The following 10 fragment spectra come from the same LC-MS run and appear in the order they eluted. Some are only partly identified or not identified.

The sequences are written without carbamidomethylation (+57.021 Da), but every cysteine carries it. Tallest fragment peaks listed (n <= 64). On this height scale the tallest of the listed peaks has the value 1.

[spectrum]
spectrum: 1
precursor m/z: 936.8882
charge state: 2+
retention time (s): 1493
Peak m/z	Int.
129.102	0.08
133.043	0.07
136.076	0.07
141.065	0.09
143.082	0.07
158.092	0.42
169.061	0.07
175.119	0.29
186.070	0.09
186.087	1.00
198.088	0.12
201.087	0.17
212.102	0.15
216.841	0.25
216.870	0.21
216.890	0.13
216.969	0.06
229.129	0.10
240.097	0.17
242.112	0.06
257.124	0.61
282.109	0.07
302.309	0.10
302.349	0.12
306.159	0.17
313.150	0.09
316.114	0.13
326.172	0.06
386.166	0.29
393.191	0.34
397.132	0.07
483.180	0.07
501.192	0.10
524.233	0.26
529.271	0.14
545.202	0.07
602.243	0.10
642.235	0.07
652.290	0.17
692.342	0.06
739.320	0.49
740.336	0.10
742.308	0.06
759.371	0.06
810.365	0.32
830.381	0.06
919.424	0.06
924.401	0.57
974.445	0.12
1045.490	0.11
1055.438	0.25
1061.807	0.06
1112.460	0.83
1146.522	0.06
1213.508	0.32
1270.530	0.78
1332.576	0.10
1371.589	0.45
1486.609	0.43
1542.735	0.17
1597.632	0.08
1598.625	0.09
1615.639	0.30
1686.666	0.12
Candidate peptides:
1) NAAEDTGTGMNASQMSMR picked at isotope +1 (very strong)
Modified residues: none
Theoretical neutral mass: 1870.7608 Da
Cleavages seen: 16 of 17
Precursor neutral mass: 1871.762 Da (M+1 peak)
Annotation: 143.082 [internal-AA], 158.092 [a2], 169.061 [b2-NH3], 175.119 [y1], 186.087 [b2], 201.087 [internal-AE], 229.129 [a3], 240.097 [b3-NH3], 257.124 [b3], 306.159 [y2], 316.114 [internal-AED], 386.166 [b4], 393.191 [y3], 483.180 [b5-H2O], 501.192 [b5], 524.233 [y4], 602.243 [b6], 642.235 [b7-NH3], 652.290 [y5], 739.320 [y6], 742.308 [b8-H2O], 810.365 [y7], 924.401 [y8], 1055.438 [y9], 1112.460 [y10], 1213.508 [y11], 1270.530 [y12], 1371.589 [y13], 1486.609 [y14], 1597.632 [y15-H2O], 1598.625 [y15-NH3], 1615.639 [y15], 1686.666 [y16]

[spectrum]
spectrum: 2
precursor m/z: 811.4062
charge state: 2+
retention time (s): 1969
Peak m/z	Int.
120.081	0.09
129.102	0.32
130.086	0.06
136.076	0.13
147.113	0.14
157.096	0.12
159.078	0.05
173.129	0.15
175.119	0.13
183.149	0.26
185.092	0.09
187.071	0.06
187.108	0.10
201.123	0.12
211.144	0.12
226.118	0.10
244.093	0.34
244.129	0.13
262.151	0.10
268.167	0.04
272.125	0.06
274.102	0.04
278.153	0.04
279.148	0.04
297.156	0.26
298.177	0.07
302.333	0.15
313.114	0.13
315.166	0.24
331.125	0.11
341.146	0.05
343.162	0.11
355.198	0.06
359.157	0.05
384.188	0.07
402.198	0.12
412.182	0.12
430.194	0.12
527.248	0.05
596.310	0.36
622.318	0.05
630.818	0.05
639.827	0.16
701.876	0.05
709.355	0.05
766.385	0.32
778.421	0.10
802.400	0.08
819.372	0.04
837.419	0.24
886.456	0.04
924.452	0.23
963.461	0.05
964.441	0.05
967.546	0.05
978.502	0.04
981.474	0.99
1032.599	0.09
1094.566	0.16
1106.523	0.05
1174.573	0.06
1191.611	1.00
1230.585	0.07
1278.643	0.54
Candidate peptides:
1) ADGVSPIGSAGSNFVSR picked at isotope +1 (very strong)
Modified residues: none
Theoretical neutral mass: 1619.7903 Da
Cleavages seen: 12 of 16
Precursor neutral mass: 1620.798 Da (M+1 peak)
Annotation: 120.081 [imm F], 129.102 [internal-GV-CO], 157.096 [internal-GV], 159.078 [a2], 175.119 [y1], 183.149 [internal-PI-CO], 185.092 [internal-SP], 187.071 [b2], 187.108 [internal-VS], 211.144 [internal-PI], 226.118 [internal-GVS-H2O], 244.093 [b3], 244.129 [internal-GVS], 262.151 [y2], 268.167 [internal-PIG], 272.125 [internal-DGV], 298.177 [internal-SPI], 315.166 [a4], 343.162 [b4], 355.198 [internal-SPIG], 359.157 [internal-DGVS], 402.198 [a5], 412.182 [b5-H2O], 430.194 [b5], 527.248 [b6], 596.310 [y12²⁺], 630.818 [y13-H2O²⁺], 639.827 [y13²⁺], 709.355 [y6], 766.385 [y7], 837.419 [y8], 924.452 [y9], 963.461 [y10-H2O], 964.441 [y10-NH3], 981.474 [y10], 1094.566 [y11], 1174.573 [y12-NH3], 1191.611 [y12], 1278.643 [y13]

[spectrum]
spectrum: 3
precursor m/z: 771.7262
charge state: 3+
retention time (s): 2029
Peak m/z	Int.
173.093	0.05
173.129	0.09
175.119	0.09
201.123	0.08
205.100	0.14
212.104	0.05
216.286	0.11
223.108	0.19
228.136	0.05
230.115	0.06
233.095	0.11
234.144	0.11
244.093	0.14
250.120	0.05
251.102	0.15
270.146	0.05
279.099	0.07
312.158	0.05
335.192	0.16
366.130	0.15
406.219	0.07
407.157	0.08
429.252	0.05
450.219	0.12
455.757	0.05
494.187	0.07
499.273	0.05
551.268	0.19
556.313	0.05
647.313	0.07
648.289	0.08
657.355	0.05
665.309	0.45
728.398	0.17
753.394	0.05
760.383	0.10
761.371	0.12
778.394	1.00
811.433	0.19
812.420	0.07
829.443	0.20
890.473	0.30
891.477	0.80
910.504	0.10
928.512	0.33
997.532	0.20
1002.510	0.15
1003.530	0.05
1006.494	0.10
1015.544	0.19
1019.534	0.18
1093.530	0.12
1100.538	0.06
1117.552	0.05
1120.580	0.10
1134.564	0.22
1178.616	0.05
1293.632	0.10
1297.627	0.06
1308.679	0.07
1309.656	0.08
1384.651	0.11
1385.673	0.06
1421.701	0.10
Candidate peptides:
1) KVAEQTATVSYDQILNTDTSK picked at isotope +1 (very strong)
Modified residues: none
Theoretical neutral mass: 2311.1543 Da
Cleavages seen: 15 of 20
Precursor neutral mass: 2312.157 Da (M+1 peak)
Annotation: 173.093 [internal-TA], 173.129 [internal-TV-CO], 201.123 [internal-TV], 212.104 [internal-QT-H2O], 223.108 [internal-SY-CO], 228.136 [internal-LN], 230.115 [internal-QT], 234.144 [y2], 244.093 [internal-DQ], 251.102 [internal-SY], 270.146 [b5-NH3²⁺], 279.099 [internal-YD], 335.192 [y3], 366.130 [internal-SYD], 406.219 [b8-H2O²⁺], 407.157 [internal-YDQ], 450.219 [y4], 455.757 [b9-H2O²⁺], 494.187 [internal-SYDQ], 499.273 [b10-H2O²⁺], 551.268 [y5], 556.313 [b5], 647.313 [b12²⁺], 648.289 [y6-NH3], 657.355 [b6], 665.309 [y6], 728.398 [b7], 760.383 [y7-H2O], 761.371 [y7-NH3], 778.394 [y7], 811.433 [b8-H2O], 812.420 [b8-NH3], 829.443 [b8], 891.477 [y8], 910.504 [b9-H2O], 928.512 [b9], 997.532 [b10-H2O], 1002.510 [y9-NH3], 1015.544 [b10], 1019.534 [y9], 1117.552 [y10-NH3], 1134.564 [y10], 1178.616 [b11], 1293.632 [b12], 1297.627 [y11], 1384.651 [y12], 1421.701 [b13]

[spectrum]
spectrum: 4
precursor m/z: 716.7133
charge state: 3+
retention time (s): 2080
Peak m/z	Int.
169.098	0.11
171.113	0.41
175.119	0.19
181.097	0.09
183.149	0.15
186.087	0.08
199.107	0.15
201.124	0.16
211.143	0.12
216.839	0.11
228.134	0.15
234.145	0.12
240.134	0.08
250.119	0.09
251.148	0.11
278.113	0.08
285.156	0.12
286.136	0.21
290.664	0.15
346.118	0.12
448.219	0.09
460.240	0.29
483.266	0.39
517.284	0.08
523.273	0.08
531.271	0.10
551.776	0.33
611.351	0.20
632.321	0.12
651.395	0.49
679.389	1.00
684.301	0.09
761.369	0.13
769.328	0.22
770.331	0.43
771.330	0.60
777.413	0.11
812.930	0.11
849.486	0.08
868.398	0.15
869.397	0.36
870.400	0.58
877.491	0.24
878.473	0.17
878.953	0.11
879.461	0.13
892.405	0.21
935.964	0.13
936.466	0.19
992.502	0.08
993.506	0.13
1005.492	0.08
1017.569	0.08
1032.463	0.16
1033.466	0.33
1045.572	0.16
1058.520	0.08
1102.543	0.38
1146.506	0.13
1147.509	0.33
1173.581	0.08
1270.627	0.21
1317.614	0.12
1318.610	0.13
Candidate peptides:
1) RSAPAPVPTPAPLMETAPESK picked at isotope +1 (very strong)
Modified residues: none
Theoretical neutral mass: 2146.1092 Da
Cleavages seen: 13 of 20
Precursor neutral mass: 2147.118 Da (M+1 peak)
Annotation: 234.145 [y2], 240.134 [internal-APA], 290.664 [b6²⁺], 460.240 [y4], 483.266 [b5], 531.271 [y5], 551.776 [y10²⁺], 632.321 [y6], 651.395 [a7], 679.389 [b7], 761.369 [y7], 877.491 [b9], 892.405 [y8], 992.502 [b20-NH3²⁺], 1005.492 [y9], 1045.572 [b11], 1102.543 [y10], 1173.581 [y11], 1270.627 [y12]

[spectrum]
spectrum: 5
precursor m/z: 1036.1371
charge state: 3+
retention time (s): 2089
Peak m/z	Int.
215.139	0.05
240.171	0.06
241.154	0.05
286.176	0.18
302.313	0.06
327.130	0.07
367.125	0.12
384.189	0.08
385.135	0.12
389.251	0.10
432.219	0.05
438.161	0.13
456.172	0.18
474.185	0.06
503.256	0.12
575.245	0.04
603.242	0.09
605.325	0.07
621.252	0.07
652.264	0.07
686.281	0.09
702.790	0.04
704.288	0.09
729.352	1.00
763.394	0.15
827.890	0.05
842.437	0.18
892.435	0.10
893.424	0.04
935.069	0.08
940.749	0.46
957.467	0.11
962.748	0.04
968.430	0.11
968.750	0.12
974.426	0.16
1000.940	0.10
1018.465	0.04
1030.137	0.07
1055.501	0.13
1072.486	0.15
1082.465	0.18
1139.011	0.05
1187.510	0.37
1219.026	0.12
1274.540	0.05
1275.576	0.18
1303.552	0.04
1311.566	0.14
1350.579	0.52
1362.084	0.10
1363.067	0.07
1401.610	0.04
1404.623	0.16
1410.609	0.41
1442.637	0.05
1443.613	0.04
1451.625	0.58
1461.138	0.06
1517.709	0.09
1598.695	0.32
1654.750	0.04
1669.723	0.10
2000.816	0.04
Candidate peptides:
1) ALTPTGQCIYGCEHLEGYYEGTSEGGKK picked at isotope +1 (very strong)
Modified residues: only the fixed ones
Theoretical neutral mass: 3104.3856 Da
Cleavages seen: 17 of 27
Precursor neutral mass: 3105.389 Da (M+1 peak)
Annotation: 215.139 [internal-LT], 286.176 [b3], 384.189 [internal-PTGQ], 389.251 [y4], 605.325 [y6], 763.394 [y8], 827.890 [y15²⁺], 892.435 [y9], 940.749 [y25³⁺], 974.426 [y26³⁺], 1000.940 [y18²⁺], 1030.137 [precursor-NH3³⁺], 1055.501 [y10], 1082.465 [y19²⁺], 1139.011 [y20²⁺], 1219.026 [y21²⁺], 1274.540 [y22-NH3²⁺], 1275.576 [y12], 1311.566 [y23²⁺], 1350.579 [b24-NH3²⁺], 1362.084 [y24²⁺], 1401.610 [y25-H2O²⁺], 1404.623 [y13], 1410.609 [y25²⁺], 1451.625 [b13], 1461.138 [y26²⁺], 1517.709 [y14], 1654.750 [y15]

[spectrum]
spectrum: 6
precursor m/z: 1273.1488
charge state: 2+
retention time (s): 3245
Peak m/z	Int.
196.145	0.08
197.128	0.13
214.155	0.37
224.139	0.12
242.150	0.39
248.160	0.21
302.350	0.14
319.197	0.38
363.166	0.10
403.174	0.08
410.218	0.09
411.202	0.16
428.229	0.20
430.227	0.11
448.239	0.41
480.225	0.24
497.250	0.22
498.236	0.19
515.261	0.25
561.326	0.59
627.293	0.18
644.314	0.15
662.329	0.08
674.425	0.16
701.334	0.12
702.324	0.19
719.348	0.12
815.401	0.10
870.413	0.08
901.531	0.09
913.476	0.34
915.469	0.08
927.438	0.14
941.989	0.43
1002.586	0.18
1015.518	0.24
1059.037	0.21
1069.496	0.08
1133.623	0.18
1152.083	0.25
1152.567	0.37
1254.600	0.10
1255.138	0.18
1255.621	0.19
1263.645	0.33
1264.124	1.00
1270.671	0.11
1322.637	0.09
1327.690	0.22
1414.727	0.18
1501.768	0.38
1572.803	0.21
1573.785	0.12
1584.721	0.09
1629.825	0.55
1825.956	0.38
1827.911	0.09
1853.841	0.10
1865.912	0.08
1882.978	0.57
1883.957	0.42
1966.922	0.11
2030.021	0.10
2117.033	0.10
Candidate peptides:
1) QIWSFGPVGASSGHMTNLILEATK picked at isotope +1 (very strong)
Modified residues: none
Theoretical neutral mass: 2543.2842 Da
Cleavages seen: 18 of 23
Precursor neutral mass: 2544.283 Da (M+1 peak)
Annotation: 197.128 [internal-PV], 214.155 [a2], 224.139 [b2-H2O], 242.150 [b2], 248.160 [y2], 319.197 [y3], 410.218 [b3-H2O], 411.202 [b3-NH3], 428.229 [b3], 430.227 [y4-H2O], 448.239 [y4], 497.250 [b4-H2O], 498.236 [b4-NH3], 515.261 [b4], 561.326 [y5], 644.314 [b5-H2O], 662.329 [b5], 701.334 [b6-H2O], 702.324 [b6-NH3], 719.348 [b6], 870.413 [b17-H2O²⁺], 901.531 [y8], 913.476 [y18²⁺], 915.469 [b8], 927.438 [b18-NH3²⁺], 941.989 [y19²⁺], 1002.586 [y9], 1015.518 [y20²⁺], 1059.037 [y21²⁺], 1133.623 [y10], 1152.083 [y22²⁺], 1263.645 [precursor-H2O²⁺], 1264.124 [precursor-NH3²⁺], 1270.671 [y11], 1327.690 [y12], 1414.727 [y13], 1501.768 [y14], 1572.803 [y15], 1629.825 [y16], 1825.956 [y18], 1853.841 [b18-NH3], 1865.912 [y19-NH3], 1882.978 [y19], 1966.922 [b19-NH3], 2030.021 [y20]

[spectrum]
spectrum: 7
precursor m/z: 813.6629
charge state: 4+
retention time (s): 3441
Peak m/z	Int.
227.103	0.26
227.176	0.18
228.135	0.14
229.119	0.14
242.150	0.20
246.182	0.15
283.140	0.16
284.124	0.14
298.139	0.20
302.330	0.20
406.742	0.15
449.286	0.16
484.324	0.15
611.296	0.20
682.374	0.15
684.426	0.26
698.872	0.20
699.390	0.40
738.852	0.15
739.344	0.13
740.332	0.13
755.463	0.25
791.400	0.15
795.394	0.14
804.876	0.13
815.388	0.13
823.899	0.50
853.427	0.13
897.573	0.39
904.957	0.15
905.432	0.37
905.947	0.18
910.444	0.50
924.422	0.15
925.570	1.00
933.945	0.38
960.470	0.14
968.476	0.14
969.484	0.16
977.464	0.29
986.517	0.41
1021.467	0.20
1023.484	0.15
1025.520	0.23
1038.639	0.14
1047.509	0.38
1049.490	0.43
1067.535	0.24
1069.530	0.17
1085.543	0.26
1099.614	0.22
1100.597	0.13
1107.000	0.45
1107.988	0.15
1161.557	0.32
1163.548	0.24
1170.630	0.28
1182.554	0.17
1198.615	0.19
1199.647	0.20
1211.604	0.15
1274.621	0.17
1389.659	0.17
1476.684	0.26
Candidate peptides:
1) IRGPFLAGILDGSSGYGLSDINHGLECYIR picked at isotope +1 (very strong)
Modified residues: only the fixed ones
Theoretical neutral mass: 3249.6241 Da
Cleavages seen: 20 of 29
Precursor neutral mass: 3250.622 Da (M+1 peak)
Annotation: 227.176 [internal-IL], 228.135 [internal-IN], 229.119 [internal-LD], 242.150 [internal-LAG], 406.742 [b8²⁺], 611.296 [y4], 684.426 [b6], 738.852 [y12²⁺], 740.332 [y5], 755.463 [b7], 795.394 [y13²⁺], 815.388 [y14-NH3²⁺], 823.899 [y14²⁺], 853.427 [y6], 897.573 [a9], 905.432 [y15²⁺], 910.444 [y7], 925.570 [b9], 933.945 [y16²⁺], 977.464 [y17²⁺], 1038.639 [b10], 1047.509 [y8], 1049.490 [y19²⁺], 1107.000 [y20²⁺], 1161.557 [y9], 1163.548 [y21²⁺], 1274.621 [y10], 1389.659 [y11], 1476.684 [y12]

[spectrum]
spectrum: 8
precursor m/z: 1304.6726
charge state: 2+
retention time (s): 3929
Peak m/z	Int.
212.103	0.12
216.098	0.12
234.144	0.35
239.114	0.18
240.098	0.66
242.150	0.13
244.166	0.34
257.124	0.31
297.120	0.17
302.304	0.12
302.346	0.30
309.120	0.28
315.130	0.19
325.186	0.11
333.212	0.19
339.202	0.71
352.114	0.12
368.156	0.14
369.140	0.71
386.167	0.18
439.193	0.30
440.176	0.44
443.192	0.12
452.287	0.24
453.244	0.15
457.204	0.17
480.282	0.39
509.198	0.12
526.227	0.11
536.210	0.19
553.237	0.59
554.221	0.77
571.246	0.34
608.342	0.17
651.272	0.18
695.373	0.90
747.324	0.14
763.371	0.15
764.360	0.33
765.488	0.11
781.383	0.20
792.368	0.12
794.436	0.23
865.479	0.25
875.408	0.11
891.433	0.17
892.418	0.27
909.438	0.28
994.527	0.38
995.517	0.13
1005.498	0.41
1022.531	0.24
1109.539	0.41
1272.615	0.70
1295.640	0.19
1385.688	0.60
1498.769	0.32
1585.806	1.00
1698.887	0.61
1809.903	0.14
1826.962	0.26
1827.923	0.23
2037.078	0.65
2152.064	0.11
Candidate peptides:
1) QQEANPLQISLLYDEAVSQFVSK picked at isotope +1 (very strong)
Modified residues: none
Theoretical neutral mass: 2606.3228 Da
Cleavages seen: 19 of 22
Precursor neutral mass: 2607.331 Da (M+1 peak)
Annotation: 212.103 [internal-NP], 216.098 [internal-SQ], 234.144 [y2], 239.114 [b2-H2O], 240.098 [b2-NH3], 242.150 [internal-LQ], 257.124 [b2], 297.120 [internal-EAN-H2O], 315.130 [internal-EAN], 325.186 [internal-NPL], 333.212 [y3], 339.202 [internal-PLQ], 368.156 [b3-H2O], 369.140 [b3-NH3], 386.167 [b3], 439.193 [b4-H2O], 440.176 [b4-NH3], 443.192 [internal-QEAN], 452.287 [internal-PLQI], 453.244 [internal-NPLQ], 457.204 [b4], 480.282 [y4], 553.237 [b5-H2O], 554.221 [b5-NH3], 571.246 [b5], 608.342 [y5], 651.272 [b6-NH3], 695.373 [y6], 763.371 [b7-H2O], 764.360 [b7-NH3], 781.383 [b7], 794.436 [y7], 865.479 [y8], 891.433 [b8-H2O], 892.418 [b8-NH3], 909.438 [b8], 994.527 [y9], 1005.498 [b9-NH3], 1022.531 [b9], 1109.539 [b10], 1272.615 [y11], 1295.640 [precursor-NH3²⁺], 1385.688 [y12], 1498.769 [b13], 1585.806 [y14], 1698.887 [y15], 1809.903 [y16-NH3], 1826.962 [y16], 2037.078 [y18]

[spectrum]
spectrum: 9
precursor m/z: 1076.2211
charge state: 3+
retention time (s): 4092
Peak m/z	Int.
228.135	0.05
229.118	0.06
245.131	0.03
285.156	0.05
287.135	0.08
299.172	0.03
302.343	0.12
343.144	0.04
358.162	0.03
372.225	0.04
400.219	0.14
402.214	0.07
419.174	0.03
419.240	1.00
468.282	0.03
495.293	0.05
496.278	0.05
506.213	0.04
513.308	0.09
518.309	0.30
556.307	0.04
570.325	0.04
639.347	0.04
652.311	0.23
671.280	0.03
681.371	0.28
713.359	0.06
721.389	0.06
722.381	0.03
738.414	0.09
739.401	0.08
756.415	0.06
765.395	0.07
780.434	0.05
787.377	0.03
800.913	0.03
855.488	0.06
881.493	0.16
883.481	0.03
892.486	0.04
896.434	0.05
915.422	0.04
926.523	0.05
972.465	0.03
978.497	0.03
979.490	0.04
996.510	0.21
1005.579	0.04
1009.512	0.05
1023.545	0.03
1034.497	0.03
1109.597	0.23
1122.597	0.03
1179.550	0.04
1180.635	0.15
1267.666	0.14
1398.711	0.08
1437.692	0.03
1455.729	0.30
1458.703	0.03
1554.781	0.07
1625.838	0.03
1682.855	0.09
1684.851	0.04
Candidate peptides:
1) TANLLGSVVANACTAVGAVGMSAIDTVYVPFR picked at isotope +2 (strong)
Modified residues: only the fixed ones
Theoretical neutral mass: 3223.6370 Da
Cleavages seen: 21 of 31
Precursor neutral mass: 3225.641 Da (M+2 peak)
Annotation: 228.135 [internal-NL], 229.118 [internal-ID], 285.156 [internal-VAN], 287.135 [b3], 299.172 [internal-ANL], 372.225 [a4], 400.219 [b4], 402.214 [y3-NH3], 419.240 [y3], 495.293 [b5-H2O], 496.278 [b5-NH3], 513.308 [b5], 518.309 [y4], 570.325 [b6], 639.347 [b7-H2O], 681.371 [y5], 738.414 [b8-H2O], 739.401 [b8-NH3], 756.415 [b8], 780.434 [y6], 855.488 [b9], 881.493 [y7], 926.523 [b10], 978.497 [y8-H2O], 979.490 [y8-NH3], 996.510 [y8], 1023.545 [b11-NH3], 1109.597 [y9], 1180.635 [y10], 1267.666 [y11], 1398.711 [y12], 1455.729 [y13], 1554.781 [y14], 1625.838 [y15], 1682.855 [y16]

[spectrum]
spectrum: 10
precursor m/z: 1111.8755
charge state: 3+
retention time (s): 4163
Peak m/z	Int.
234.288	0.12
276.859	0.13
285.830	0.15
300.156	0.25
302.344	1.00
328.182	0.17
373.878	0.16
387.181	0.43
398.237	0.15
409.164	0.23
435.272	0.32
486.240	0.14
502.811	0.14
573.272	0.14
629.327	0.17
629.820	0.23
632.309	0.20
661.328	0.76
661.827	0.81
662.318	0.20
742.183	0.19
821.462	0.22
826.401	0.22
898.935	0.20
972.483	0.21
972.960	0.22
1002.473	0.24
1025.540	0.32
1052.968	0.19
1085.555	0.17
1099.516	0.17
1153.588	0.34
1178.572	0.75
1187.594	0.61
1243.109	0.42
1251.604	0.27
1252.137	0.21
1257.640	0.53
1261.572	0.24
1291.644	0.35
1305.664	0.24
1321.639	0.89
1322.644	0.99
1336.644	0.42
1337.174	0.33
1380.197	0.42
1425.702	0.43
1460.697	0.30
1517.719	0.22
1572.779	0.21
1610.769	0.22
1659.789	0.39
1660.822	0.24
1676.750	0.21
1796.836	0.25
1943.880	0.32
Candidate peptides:
1) LADNCSGLQGFLIFHSFGGGTGAGFGSLFLER picked at isotope +1 (weak)
2) LADNCSGLQ[+0.9840]GFLIFHSFGGGTGAGFGSLFLER (very weak)
3) LADN[+0.9840]CSGLQGFLIFHSFGGGTGAGFGSLFLER (very weak)
Precursor neutral mass: 3332.605 Da (M+1 peak)
Annotation (best match): 300.156 [b3], 821.462 [y7], 898.935 [y18²⁺], 972.483 [y19²⁺], 1002.473 [b19-H2O²⁺], 1025.540 [y9], 1085.555 [y21²⁺], 1153.588 [y11], 1187.594 [y23²⁺], 1243.109 [y24-NH3²⁺], 1380.197 [y27²⁺], 1425.702 [y15], 1572.779 [y16], 1659.789 [y17], 1796.836 [y18]

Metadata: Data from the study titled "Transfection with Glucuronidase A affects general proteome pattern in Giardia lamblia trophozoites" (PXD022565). Species of origin: Giardia duodenalis assemblage B. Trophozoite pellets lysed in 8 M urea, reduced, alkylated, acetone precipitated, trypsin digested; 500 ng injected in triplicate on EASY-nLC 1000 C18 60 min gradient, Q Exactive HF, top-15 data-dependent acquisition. The proteins underwent trypsin digestion. Instrument = Q Exactive HF; fragmentation = HCD.